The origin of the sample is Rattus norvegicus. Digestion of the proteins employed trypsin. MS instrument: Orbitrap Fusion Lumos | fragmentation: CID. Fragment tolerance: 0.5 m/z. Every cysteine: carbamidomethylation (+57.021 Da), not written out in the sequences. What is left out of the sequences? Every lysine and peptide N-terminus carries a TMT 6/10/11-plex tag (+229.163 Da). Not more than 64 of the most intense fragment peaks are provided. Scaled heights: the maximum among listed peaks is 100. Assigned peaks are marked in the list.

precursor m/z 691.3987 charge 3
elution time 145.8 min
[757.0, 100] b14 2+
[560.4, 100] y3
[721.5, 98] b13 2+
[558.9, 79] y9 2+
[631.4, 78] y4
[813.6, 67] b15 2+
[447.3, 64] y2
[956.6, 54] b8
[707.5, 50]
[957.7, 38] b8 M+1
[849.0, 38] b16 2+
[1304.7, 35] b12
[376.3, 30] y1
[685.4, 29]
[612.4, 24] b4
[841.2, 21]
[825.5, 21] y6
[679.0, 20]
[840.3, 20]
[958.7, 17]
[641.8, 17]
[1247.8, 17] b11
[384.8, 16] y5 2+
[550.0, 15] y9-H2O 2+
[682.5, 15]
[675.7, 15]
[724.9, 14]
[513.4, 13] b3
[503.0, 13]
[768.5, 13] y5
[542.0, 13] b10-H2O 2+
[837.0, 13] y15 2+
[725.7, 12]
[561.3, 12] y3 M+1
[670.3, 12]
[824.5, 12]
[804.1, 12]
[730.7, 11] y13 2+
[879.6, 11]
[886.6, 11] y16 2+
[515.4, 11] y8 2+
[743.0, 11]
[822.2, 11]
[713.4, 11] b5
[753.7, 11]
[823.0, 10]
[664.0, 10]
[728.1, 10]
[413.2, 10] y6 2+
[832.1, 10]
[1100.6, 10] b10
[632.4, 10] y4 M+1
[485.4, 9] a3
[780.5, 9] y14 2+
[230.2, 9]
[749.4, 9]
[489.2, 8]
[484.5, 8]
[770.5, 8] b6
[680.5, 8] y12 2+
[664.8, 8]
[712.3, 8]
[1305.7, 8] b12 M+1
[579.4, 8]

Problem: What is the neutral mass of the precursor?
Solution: First m/z − 1.00728, then × 3: 2071.174 Da.

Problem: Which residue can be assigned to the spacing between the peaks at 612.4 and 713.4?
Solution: Measured gap 101.0 versus residue mass 101.0: a match to threonine (T).

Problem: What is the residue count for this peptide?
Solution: Its length is 17 residues.

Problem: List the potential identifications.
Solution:
#1 AVLVTGADSGFGHALAK (very high)

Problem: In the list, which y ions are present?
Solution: y1, y2, y3, y4, y5, y6, y8, y9, y12, y13, y14, y15 and y16.

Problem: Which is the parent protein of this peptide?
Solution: Estradiol 17-beta-dehydrogenase 2 (Hsd17b2, Q62730), residues 85 to 101.

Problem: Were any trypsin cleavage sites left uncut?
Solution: Missed cleavages: none.

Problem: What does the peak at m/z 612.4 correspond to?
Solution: It is b4 at m/z 612.4: the first 4 residues (AVLV), charge 1+.